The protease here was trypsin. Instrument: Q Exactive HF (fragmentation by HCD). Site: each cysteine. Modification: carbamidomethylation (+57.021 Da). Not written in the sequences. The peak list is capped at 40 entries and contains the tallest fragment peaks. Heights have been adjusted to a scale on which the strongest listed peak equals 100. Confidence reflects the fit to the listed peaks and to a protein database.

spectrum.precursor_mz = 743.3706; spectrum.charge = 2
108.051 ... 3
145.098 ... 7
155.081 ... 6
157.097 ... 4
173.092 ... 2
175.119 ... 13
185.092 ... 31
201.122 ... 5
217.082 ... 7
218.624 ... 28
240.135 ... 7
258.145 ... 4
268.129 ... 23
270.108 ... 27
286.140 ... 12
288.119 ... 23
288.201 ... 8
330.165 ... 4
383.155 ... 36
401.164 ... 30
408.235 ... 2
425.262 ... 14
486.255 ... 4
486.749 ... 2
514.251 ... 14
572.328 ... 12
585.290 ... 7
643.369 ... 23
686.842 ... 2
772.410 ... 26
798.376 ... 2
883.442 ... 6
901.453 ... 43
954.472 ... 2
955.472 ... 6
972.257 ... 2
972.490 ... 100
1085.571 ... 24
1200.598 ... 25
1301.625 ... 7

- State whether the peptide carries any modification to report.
  Yes. Modification(s): acetylation on the N-terminus.

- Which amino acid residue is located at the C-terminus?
  Arginine, R.

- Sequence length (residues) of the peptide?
  Residues: 13.

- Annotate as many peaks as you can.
  y1 175.119
y2 288.201
y3 425.262
y4 572.328
y5 643.369
y6 772.410
y7 901.453
y8 972.490
y8²⁺ 486.749
y9 1085.571
y10 1200.598
y12²⁺ 686.842
b2 185.092
b3 286.140
b4 401.164
b5 514.251
b6 585.290
y3-NH3 408.235
y7-H2O 883.442
y8-H2O 954.472
y8-NH3 955.472
b3-H2O 268.129
b4-H2O 383.155
a2 157.097
a3 258.145
a5 486.255
int(AT-CO) 145.098
int(AT-H2O) 155.081
int(AT) 173.092
int(TD) 217.082
int(ATD-H2O) 270.108
int(ATD) 288.119
int(TDI) 330.165

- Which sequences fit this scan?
  [Acetyl]-AATDIAEEAFHLR (confidence 0.99)

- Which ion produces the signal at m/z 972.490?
  The peak at m/z 972.490 is y8: the last 8 residues (AEEAFHLR), charge 1+.

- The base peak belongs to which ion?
  The signal at m/z 972.490 is annotated y8: the last 8 residues (AEEAFHLR), charge 1+.

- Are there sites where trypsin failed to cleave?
  None.

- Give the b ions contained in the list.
  b2, b3, b4, b5 and b6.